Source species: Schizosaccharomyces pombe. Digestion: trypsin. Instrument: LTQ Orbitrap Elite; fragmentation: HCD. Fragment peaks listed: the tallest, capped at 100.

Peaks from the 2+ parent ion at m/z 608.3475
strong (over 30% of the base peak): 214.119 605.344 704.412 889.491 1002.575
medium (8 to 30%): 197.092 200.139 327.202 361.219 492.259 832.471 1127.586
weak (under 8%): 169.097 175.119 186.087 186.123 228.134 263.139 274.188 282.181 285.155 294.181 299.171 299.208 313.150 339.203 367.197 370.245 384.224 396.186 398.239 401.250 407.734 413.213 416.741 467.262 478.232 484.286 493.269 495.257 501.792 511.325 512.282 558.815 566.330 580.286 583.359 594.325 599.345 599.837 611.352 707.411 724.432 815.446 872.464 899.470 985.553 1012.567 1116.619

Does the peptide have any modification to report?
No, nothing to report.

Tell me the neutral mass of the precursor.
Mass (neutral) 1214.680 Da, computed as (m/z − 1.00728) × 2.

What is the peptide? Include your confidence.
VNIGQVLMSVR
ID confidence: very high, 99%

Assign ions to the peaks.
175.119 y1+; 186.087 int. GQ; 186.123 a2+; 197.092 b2-NH3+; 200.139 int. NI-CO; 214.119 b2+; 228.134 int. NI; 274.188 y2+; 285.155 int. NIG; 299.171 int. IGQ; 299.208 a3+; 327.202 b3+; 361.219 y3+; 367.197 b4-NH3+; 384.224 b4+; 398.239 int. IGQV; 407.734 y7-H2O++; 413.213 int. NIGQ; 416.741 y7++; 484.286 a5+; 492.259 y4+; 495.257 b5-NH3+; 501.792 y9++; 512.282 b5+; 558.815 y10++; 583.359 a6+; 594.325 b6-NH3+; 599.345 precursor-H2O++; 599.837 precursor-NH3++; 605.344 y5+; 611.352 b6+; 704.412 y6+; 707.411 b7-NH3+; 724.432 b7+; 815.446 y7-NH3+; 832.471 y7+; 872.464 y8-NH3+; 889.491 y8+; 985.553 y9-NH3+; 1002.575 y9+; 1116.619 y10+

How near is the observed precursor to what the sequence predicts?
Against the calculated m/z of 608.3475, the error is -0.1 ppm.

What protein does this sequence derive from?
Large ribosomal subunit protein uL16B (rpl1002, Q9P769), residues 129 to 139.

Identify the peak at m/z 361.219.
The signal at m/z 361.219 is annotated y3+: the last 3 residues (SVR), charge 1+.